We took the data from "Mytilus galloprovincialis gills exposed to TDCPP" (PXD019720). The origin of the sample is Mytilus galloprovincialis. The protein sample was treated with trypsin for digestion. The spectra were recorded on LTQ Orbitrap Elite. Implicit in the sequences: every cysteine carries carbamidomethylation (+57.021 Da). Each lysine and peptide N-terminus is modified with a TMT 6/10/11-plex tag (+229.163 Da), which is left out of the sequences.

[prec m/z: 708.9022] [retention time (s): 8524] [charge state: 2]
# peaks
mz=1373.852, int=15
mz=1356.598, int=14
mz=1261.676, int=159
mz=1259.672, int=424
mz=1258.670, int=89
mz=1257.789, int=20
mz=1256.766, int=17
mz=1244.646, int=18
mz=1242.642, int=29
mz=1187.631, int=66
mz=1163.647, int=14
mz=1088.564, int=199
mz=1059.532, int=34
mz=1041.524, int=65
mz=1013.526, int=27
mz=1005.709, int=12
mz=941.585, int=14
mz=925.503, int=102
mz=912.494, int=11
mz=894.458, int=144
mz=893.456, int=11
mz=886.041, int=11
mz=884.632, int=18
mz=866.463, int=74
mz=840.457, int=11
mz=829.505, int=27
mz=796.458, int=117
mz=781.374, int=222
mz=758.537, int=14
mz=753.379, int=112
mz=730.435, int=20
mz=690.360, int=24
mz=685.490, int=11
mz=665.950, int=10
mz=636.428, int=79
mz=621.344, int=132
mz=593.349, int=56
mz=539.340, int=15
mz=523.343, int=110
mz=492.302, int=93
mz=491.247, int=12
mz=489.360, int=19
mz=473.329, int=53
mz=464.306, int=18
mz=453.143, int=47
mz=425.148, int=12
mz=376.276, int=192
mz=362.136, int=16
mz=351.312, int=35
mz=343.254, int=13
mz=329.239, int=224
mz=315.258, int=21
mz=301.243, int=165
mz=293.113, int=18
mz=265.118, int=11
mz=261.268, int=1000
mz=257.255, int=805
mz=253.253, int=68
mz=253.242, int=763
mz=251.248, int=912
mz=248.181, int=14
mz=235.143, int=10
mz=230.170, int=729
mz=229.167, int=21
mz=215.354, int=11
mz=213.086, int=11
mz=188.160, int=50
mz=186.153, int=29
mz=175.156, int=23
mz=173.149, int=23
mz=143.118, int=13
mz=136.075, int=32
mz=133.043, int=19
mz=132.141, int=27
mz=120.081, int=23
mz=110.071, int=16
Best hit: VYECLFK (confidence 0.99)
Modified residues: only the fixed ones
Elemental formula: C61[13C]8H107N11[15N]2O16S
Error: +0.7 ppm
Explained intensity: 37%
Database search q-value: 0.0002
Protein: Golgi apparatus protein 1 (MGAL_10B091160, A0A8B6HJY5)
Position in protein: 326-332
Taxon: Mytilus galloprovincialis
Order not shown by the fragments: none
Peak identities:
- 376.276: y1+
- 523.343: y2+
- 636.428: y3+
- 796.458: y4+
- 925.503: y5+
- 1088.564: y6+
- 329.239: b1+
- 492.302: b2+
- 621.344: b3+
- 781.374: b4+
- 894.458: b5+
- 1041.524: b6+
- 301.243: a1+
- 464.306: a2+
- 593.349: a3+
- 753.379: a4+
- 866.463: a5+
- 1013.526: a6+
- 453.143: int YEC
- 120.081: imm. F
- 133.043: imm. C(cam)
- 136.075: imm. Y
- 230.170: cleaved tag